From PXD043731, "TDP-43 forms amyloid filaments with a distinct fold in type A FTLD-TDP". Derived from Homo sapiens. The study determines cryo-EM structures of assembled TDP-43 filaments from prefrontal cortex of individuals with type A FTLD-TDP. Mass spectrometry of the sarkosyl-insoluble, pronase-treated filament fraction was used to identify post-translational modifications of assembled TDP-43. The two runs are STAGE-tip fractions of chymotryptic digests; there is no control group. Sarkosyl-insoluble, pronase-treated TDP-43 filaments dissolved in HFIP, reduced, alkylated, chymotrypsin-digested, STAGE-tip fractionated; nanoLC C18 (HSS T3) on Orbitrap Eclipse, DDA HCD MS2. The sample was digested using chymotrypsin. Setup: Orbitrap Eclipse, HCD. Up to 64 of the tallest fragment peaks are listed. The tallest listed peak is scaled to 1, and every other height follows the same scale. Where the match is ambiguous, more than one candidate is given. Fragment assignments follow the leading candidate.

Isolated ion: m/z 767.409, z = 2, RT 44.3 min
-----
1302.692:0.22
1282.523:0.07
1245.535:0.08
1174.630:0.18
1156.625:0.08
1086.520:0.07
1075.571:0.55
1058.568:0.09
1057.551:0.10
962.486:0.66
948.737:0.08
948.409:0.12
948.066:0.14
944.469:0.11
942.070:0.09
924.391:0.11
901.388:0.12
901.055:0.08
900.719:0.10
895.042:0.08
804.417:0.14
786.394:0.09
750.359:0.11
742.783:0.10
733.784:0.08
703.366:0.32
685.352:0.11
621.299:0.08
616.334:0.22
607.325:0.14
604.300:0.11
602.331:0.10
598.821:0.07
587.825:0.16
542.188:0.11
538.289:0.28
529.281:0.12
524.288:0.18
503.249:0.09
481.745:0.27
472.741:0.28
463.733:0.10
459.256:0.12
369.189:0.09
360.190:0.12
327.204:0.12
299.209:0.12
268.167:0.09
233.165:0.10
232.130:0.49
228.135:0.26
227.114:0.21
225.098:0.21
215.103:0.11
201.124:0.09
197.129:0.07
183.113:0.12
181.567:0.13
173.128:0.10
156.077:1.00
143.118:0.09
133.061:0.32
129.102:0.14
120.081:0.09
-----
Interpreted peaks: 133.061 (y1), 173.128 (int. TV-CO), 183.113 (int. TV-H2O), 201.124 (int. TV), 215.103 (y2-NH3), 228.135 (int. VGA), 232.130 (y2), 327.204 (int. GLVG), 360.190 (y4), 459.256 (y5), 472.741 (b10-H2O²⁺), 481.745 (b10²⁺), 503.249 (b5), 529.281 (b11-H2O²⁺), 538.289 (b11²⁺), 587.825 (b12²⁺), 604.300 (b6), 607.325 (b13-H2O²⁺), 616.334 (b13²⁺), 685.352 (b7-H2O), 703.366 (b7), 786.394 (b8-H2O), 804.417 (b8), 944.469 (b10-H2O), 962.486 (b10), 1057.551 (b11-H2O), 1075.571 (b11), 1156.625 (b12-H2O), 1174.630 (b12), 1302.692 (b14)
Best match: TGTKDTVTTGLVGAVN
Confidence: near certain, 99%
Modified residues: none
Calculated mass: 1532.8046 Da
Explained intensity: 57%
Bond coverage: 10 of 15
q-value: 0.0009
Protein: Perilipin-4 (PLIN4, Q96Q06)
Residues: 595-610
Peptide ends: one end was not made by the enzyme